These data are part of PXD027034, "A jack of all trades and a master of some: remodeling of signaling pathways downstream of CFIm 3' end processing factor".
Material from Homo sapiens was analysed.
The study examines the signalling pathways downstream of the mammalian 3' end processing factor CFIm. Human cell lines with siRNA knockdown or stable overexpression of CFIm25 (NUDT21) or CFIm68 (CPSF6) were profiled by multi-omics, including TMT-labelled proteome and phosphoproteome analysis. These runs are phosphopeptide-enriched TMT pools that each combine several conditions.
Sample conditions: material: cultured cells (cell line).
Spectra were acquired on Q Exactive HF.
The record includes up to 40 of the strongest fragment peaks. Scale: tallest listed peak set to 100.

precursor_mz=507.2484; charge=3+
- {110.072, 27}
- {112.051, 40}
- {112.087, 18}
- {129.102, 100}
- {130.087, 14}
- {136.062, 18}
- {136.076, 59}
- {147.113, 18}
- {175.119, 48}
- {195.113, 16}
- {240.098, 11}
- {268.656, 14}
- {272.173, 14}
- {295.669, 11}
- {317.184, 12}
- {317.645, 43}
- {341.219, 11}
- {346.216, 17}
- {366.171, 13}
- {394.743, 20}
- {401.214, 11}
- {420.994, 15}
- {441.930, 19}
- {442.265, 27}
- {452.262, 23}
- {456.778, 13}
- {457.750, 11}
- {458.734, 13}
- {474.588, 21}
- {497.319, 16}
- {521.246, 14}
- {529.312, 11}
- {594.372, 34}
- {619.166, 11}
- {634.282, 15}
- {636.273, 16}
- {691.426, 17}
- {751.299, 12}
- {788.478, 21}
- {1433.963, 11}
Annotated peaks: no ion series assigned
Match: unassigned